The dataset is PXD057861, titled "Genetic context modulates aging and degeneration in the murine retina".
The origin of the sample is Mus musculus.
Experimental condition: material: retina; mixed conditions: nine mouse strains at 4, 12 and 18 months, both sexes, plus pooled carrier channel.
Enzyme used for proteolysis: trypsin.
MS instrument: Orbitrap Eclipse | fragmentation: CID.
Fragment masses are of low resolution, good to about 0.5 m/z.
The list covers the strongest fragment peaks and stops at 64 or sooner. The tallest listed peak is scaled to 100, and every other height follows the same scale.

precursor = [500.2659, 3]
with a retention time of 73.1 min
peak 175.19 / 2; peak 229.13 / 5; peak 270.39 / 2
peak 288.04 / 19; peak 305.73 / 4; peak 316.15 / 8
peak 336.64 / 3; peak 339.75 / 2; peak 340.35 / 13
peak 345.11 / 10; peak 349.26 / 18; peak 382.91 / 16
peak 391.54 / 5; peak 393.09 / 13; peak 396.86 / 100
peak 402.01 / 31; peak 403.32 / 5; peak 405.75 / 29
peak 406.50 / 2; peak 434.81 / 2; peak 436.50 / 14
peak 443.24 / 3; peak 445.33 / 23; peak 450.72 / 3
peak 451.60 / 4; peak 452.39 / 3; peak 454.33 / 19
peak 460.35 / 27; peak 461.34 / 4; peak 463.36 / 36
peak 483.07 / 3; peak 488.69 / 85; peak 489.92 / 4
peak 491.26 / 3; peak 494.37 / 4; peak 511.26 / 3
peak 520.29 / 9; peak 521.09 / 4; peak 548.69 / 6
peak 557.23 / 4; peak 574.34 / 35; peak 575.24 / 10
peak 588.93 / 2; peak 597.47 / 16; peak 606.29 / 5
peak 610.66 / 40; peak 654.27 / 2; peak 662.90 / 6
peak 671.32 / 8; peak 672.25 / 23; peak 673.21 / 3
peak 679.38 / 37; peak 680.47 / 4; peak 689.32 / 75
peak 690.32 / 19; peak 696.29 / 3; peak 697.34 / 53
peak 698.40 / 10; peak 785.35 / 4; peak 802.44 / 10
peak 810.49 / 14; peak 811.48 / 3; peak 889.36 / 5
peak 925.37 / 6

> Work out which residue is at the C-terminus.
Residue: arginine (R).

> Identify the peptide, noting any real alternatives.
[+304.2071]-TGFSLDNGDLR
Assignment confidence: 99%

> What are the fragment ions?
mz,ion
396.86,b5-H2O²⁺
689.32,y6
697.34,b4
679.38,b4-H2O
463.36,b2 or b6²⁺
574.34,y5
402.01,y7²⁺
405.75,b5²⁺
460.35,y4
445.33,y8²⁺ or b2-H2O
672.25,y6-NH3
454.33,b6-H2O²⁺
288.04,y2 or y5²⁺
690.32,y6 iso1
349.26,b4²⁺
597.47,b9-H2O²⁺
810.49,b5
575.24,y5 iso1
345.11,y6²⁺
698.40,b4 iso1
802.44,y7
520.29,b7²⁺
671.32,y6-H2O
662.90,b10²⁺
403.32,y3
889.36,y8
606.29,b9²⁺
461.34,y4 iso1
680.47,b4-H2O iso1
673.21,y6-NH3 iso1
443.24,y4-NH3
811.48,b5 iso1
175.19,y1

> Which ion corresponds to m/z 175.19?
The ion y1 gives the peak at m/z 175.19; it corresponds to the last residue (R), charge 1+.

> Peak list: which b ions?
b4, b5, b7, b9 and b10.